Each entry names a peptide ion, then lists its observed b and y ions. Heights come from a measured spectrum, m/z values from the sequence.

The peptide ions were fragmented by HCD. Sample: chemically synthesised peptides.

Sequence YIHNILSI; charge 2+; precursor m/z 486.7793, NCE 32
110.071	15 (immonium H)
132.102	76 (y1)
219.134	100 (y2)
264.632	4 (b4 2+)
414.214	37 (b3)
528.257	80 (b4)
641.341	80 (b5)
754.425	19 (b6)
841.457	9 (b7)

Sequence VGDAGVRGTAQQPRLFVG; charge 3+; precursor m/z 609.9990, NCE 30
157.097	20 (b2)
175.108	16 (y2)
272.124	18 (b3)
343.161	7 (b4)
506.762	4 (b11 2+)
570.791	3 (b12 2+)
665.373	2 (y12 2+)
688.414	44 (y6)
697.368	6 (b14 2+)
714.907	5 (y13 2+)
743.418	36 (y14 2+)
753.910	16 (b15 2+)
778.936	42 (y15 2+)
816.473	10 (y7)
827.445	97 (b16 2+)
836.450	44 (y16 2+)
864.961	100 (y17 2+)
876.979	7 (b17 2+)
884.458	9 (b10)
944.531	3 (y8)
1012.517	9 (b11)
1140.576	3 (b12)

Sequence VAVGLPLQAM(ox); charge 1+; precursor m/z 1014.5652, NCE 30
166.053	6 (y1)
171.113	4 (b2)
237.090	3 (y2)
270.181	8 (b3)
327.203	8 (b4)
365.149	14 (y3)
440.287	8 (b5)
478.233	4 (y4)
537.340	7 (b6)
575.286	100 (y5)
650.424	3 (b7)
688.370	3 (y6)
849.519	2 (b9)